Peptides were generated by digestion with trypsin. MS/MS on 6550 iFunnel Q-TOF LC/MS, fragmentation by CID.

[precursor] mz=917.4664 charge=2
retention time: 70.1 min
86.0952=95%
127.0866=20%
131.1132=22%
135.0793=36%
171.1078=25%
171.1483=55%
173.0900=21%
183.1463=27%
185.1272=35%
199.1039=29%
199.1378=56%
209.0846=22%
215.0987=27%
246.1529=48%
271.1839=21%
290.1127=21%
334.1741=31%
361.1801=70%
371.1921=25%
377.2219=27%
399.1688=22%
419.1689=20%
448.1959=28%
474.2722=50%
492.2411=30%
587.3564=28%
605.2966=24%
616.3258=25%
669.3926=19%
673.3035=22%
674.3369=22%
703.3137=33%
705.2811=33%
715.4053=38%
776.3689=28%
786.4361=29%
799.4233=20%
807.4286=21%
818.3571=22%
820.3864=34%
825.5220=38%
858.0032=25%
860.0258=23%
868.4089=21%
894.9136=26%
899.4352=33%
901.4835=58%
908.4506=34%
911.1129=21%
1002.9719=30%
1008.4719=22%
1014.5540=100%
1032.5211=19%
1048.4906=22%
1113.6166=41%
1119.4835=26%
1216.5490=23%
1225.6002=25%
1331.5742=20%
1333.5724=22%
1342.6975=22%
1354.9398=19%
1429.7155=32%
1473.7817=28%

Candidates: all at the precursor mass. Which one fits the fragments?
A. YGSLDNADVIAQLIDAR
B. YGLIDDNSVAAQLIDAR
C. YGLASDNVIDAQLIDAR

C fits best. b and y ions matched: 10 for A, 10 for B and 17 for C.

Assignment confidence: 0.99
Fragment annotation:
| m/z | ion |
|---|---|
| 1014.5540 | y9 |
| 86.0952 | imm. L/I |
| 361.1801 | y3 |
| 901.4835 | y8 |
| 474.2722 | y4 |
| 246.1529 | y2 |
| 1113.6166 | y10 |
| 715.4053 | y6 |
| 185.1272 | internal LA |
| 908.4506 | prec-H2O^2 |
| 820.3864 | b8 |
| 703.3137 | b7-H2O |
| 1429.7155 | y13 |
| 334.1741 | b3 |
| 492.2411 | b5 |
| 786.4361 | y7 |
| 587.3564 | y5 |
| 1473.7817 | b14 |
| 1342.6975 | y12 |
| 1048.4906 | b10 |
| 807.4286 | y15^2 |